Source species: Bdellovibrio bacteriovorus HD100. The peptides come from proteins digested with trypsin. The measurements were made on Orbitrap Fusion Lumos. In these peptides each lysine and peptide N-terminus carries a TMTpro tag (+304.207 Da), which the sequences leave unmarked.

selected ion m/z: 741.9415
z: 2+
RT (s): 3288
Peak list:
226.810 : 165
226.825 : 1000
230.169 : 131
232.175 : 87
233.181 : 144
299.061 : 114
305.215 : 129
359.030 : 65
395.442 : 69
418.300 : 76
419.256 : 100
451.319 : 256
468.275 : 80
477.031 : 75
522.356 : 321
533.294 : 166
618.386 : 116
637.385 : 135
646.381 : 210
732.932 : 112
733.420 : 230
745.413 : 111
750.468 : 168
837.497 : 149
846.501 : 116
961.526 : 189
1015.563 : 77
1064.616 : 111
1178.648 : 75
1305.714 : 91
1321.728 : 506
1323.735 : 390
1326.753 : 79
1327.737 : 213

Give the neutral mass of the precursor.
From (m/z − 1.00728) × 2 we get 1481.868 Da.

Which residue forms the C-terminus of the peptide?
Lysine, K.

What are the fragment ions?
- 451.319: y1
- 522.356: y2
- 637.385: y3
- 750.468: y4
- 837.497: y5
- 1064.616: y7
- 419.256: b1
- 533.294: b2
- 646.381: b3
- 733.420: b4
- 846.501: b5
- 961.526: b6
- 618.386: a3
- 732.932: precursor-H2O(2+)
- 305.215: whole tag

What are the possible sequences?
NNLSLDAK 0.99

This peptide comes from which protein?
Serine esterase (Bd3533, Q6MHK8), residues 140 to 147.